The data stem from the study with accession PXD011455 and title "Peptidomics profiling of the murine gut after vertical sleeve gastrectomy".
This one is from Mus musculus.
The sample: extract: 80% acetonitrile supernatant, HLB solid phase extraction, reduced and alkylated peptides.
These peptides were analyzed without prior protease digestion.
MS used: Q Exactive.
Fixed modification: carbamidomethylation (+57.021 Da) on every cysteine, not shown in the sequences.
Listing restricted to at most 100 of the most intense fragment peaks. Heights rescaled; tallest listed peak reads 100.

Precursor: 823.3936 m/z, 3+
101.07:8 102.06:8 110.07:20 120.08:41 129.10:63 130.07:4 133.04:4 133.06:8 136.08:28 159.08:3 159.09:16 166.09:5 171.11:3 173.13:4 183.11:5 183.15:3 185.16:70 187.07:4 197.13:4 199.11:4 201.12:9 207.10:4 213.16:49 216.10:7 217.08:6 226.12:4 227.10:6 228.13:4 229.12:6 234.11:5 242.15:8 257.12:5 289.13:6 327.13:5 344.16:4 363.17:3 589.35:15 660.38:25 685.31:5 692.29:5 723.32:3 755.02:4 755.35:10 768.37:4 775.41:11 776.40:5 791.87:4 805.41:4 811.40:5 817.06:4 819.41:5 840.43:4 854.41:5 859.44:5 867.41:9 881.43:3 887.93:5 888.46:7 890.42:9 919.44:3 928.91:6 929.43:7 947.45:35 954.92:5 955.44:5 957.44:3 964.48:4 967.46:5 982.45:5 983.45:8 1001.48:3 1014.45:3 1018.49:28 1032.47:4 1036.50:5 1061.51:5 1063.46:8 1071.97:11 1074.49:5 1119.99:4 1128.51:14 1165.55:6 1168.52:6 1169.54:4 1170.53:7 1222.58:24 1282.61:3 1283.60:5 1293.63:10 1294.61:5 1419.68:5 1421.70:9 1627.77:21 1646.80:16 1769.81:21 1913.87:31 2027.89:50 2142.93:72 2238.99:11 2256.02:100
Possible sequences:
- LVIDNGSGMCKAGFAGDDAPRAVF, probability 99%
Calculated monoisotopic mass: 2467.1624 Da; Error: -1.4 ppm; Explained intensity: 61%; Backbone bonds with an ion: 17 of 23; Protein match: Actin, cytoplasmic 2 (Actg1, P63260); Residues: 8-31; Species: Mus musculus; Measured neutral mass: 2467.159 Da; Order taken from the database: L1-V2, G8-C10, P20-V23
What each peak is:
imm F	120.08
imm C(cam)	133.04
int DA-CO	159.08
y_1	166.09
int AV	171.11
a_2	185.16
int DA	187.07
int ID-CO	201.12
b_2	213.16
int ID	229.12
int CK	289.13
y_5	589.35
y_6	660.38
y_7	775.41
y_8	890.42
y_18(2+)	928.91
y_9-H2O	929.43
y_9	947.45
y_19(2+)	957.44
y_10-NH3	1001.48
y_20(2+)	1014.45
y_10	1018.49
y_21-NH3(2+)	1063.46
y_21(2+)	1071.97
y_22-NH3(2+)	1119.99
y_22(2+)	1128.51
y_11	1165.55
y_23-NH3(2+)	1169.54
y_12	1222.58
y_13	1293.63
y_14	1421.70
y_17	1769.81
y_19	1913.87
y_20	2027.89
y_21	2142.93
y_22-NH3	2238.99
y_22	2256.02